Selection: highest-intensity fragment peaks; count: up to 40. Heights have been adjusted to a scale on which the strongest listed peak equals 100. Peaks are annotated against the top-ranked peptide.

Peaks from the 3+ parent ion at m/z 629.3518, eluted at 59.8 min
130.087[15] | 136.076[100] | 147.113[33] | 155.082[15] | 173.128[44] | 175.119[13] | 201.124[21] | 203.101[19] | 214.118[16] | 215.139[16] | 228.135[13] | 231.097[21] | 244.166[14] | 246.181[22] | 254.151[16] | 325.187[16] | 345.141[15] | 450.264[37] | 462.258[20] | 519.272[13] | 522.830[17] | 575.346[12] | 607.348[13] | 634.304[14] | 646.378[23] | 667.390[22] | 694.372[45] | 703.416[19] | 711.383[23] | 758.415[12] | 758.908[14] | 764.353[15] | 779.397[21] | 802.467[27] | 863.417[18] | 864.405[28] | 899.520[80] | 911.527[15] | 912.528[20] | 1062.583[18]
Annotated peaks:
mz,ion
136.076,Y immonium
899.520,y9
173.128,int(IS-CO)
450.264,y9++
147.113,y1
802.467,y8
646.378,y6
711.383,b7
201.124,int(IS)
462.258,y4
1062.583,y10
325.187,int(PGVA)
254.151,int(PGV)
130.087,y1-NH3
155.082,int(PG)
228.135,b2
575.346,y5
Likeliest peptide: VQNALQGIYPGVAISVEK
Conf.: 98%
Elemental formula: C85H140N22O26
Error: +1.4 ppm
Share of listed intensity explained: 55%
Cleavages seen: 9 of 17

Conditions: Organism of origin: Maribacter sp. MAR_2009_72. Recorded for this sample: strain: MAR_2009_72 (DSM 29384); material: cells; medium: HaHa_100V with 0.3 g/L casamino acids; treatment: galactose; dose: 2 g/L; time: harvest at OD600 0.25. Digested with trypsin. Instrument: Q Exactive HF (fragmentation by HCD).